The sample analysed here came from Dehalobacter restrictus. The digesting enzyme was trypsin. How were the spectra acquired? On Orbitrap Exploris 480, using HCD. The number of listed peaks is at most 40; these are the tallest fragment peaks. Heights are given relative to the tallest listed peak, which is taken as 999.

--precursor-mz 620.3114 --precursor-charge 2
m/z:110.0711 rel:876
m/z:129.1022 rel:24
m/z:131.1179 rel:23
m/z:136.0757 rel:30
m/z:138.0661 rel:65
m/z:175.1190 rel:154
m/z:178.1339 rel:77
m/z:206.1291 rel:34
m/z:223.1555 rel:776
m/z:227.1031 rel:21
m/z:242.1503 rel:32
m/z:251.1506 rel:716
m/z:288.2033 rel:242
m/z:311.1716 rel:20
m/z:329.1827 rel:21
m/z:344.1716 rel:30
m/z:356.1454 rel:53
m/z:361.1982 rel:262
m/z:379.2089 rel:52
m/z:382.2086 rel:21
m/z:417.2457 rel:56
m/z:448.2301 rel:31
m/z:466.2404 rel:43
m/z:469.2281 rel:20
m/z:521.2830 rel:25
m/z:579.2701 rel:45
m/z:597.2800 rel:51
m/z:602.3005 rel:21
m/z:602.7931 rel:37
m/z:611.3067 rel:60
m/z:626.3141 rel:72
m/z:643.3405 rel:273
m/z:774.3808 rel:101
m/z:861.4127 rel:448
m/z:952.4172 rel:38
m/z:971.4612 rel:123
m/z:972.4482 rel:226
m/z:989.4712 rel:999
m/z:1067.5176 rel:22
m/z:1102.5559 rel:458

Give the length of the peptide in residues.
Length: 10 residues.

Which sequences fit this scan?
HLQSMPEEIR (99%)

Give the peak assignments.
110.0711 immonium H, 175.1190 y1, 223.1555 a2, 227.1031 int(PE), 242.1503 int(LQ), 251.1506 b2, 288.2033 y2, 311.1716 int(LQS-18), 329.1827 int(LQS), 356.1454 int(PEE), 361.1982 b3-18, 379.2089 b3, 417.2457 y3, 448.2301 b4-18, 466.2404 b4, 469.2281 int(PEEI), 579.2701 b5-18, 597.2800 b5, 611.3067 prec-18^2, 626.3141 y5-17, 643.3405 y5, 774.3808 y6, 861.4127 y7, 952.4172 b8, 971.4612 y8-18, 972.4482 y8-17, 989.4712 y8, 1102.5559 y9